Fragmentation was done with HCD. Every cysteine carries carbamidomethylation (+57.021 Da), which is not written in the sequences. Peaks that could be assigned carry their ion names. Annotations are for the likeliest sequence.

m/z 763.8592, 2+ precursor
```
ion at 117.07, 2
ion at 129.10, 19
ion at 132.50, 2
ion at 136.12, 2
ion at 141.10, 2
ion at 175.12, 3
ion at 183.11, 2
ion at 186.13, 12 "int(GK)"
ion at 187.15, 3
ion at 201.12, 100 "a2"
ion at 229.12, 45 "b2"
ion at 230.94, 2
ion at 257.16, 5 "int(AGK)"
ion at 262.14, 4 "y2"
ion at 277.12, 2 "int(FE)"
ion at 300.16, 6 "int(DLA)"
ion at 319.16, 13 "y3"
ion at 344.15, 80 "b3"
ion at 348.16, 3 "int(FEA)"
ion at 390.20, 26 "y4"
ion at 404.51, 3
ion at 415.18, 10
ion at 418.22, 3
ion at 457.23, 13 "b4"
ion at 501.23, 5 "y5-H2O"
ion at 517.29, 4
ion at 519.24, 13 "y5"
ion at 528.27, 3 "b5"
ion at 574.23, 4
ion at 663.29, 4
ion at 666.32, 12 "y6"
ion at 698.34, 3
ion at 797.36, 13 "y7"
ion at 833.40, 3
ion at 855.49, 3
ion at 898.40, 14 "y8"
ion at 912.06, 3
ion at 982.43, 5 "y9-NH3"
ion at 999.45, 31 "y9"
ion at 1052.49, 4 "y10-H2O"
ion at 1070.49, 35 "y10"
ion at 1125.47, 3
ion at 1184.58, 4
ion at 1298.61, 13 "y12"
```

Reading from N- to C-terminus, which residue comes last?
Aspartate, written D.

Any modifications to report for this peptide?
No, none.

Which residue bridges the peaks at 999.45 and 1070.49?
Observed difference: 71.04. Matching residue: alanine (A). Residue mass: 71.04.

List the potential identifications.
DIDLATTMFEAGKD
Assignment confidence: 0.99

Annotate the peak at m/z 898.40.
m/z 898.40, ion y8, the last 8 residues (TMFEAGKD), charge 1+.

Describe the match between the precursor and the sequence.
Calculated m/z: 763.8558; error: +4.5 ppm.

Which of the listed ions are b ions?
b2, b3, b4 and b5.

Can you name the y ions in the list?
y2, y3, y4, y5, y6, y7, y8, y9, y10 and y12.